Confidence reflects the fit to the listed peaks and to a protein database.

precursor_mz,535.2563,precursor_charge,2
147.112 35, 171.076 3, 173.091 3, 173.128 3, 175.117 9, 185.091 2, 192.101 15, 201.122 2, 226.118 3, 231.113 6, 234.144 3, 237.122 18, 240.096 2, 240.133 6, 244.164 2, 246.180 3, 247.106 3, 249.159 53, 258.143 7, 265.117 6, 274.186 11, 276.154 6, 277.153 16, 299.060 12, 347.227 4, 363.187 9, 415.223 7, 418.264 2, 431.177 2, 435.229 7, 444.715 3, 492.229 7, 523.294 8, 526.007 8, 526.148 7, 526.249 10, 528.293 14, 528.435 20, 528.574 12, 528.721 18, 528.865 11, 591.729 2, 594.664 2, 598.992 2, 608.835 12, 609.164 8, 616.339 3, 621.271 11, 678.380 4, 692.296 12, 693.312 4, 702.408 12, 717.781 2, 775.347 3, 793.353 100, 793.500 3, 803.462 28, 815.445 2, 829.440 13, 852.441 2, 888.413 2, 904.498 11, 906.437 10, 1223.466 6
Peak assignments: 147.112 y1, 363.187 y3, 492.229 y4, 621.271 y5, 793.353 y7, 906.437 y8, 277.153 b2, 775.347 y7-H2O, 444.715 y8-H2O²⁺, 249.159 a2, 526.249 parent-H2O²⁺, 173.091 int TA, 431.177 int TAEE
Best hit: YLTAEETDK
Estimated confidence: almost certain
Also possible: none found
Modified residues: none
Calculated monoisotopic mass: 1068.4975 Da
Mass error: +0.5 ppm
Matched intensity: 41%
Cleavages seen: 6 of 8
Protein: Nuclear receptor coactivator 5 (NCOA5, Q9HCD5)
Residues: 354-362
Protein's organism: Homo sapiens
Stretches of unproven order: T3-A4, T7-D8

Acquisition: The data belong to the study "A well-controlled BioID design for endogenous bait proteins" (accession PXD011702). Organism: Homo sapiens. Recorded for this sample: strain: HCT116; material: cells; treatment: doxorubicin and biotin; dose: doxorubicin 1 µM; biotin 50 µM; time: 24 h; medium: McCoy's 5A with dialyzed FBS; extract: streptavidin enrichment of biotinylated proteins. Digestion of the proteins employed trypsin. Instrument for these spectra: Q Exactive. The peak lists were processed by MaxQuant, which moves fragments of known charge to their 1+ m/z.